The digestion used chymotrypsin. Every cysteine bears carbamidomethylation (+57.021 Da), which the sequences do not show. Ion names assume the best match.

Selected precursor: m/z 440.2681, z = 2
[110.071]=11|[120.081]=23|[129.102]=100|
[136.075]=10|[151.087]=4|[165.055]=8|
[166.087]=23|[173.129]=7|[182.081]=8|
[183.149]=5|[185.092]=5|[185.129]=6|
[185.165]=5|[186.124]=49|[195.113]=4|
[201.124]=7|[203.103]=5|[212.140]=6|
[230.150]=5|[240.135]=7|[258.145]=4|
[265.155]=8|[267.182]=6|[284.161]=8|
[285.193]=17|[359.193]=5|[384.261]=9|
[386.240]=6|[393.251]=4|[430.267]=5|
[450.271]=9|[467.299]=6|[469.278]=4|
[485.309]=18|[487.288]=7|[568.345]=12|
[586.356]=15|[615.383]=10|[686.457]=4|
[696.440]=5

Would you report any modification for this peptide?
None to report.

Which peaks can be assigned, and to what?
166.087 = y1 +F; 265.155 = y2 +V; 393.251 = y3 +K; 450.271 = y4 +G; 230.150 = b2 +KT; 430.267 = b4 +TV; 487.288 = b5 +G; 615.383 = b6 +K; 212.140 = b2-H2O; 469.278 = b5-H2O; 696.440 = b7-H2O; 240.135 = internal TVG-H2O; 258.145 = internal TVG; 285.193 = internal VGK; 359.193 = internal TTVG; 384.261 = internal VGKV; 386.240 = internal TVGK; 120.081 = Imm-F

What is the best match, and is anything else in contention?
1. KTTVGKVF, probability 90%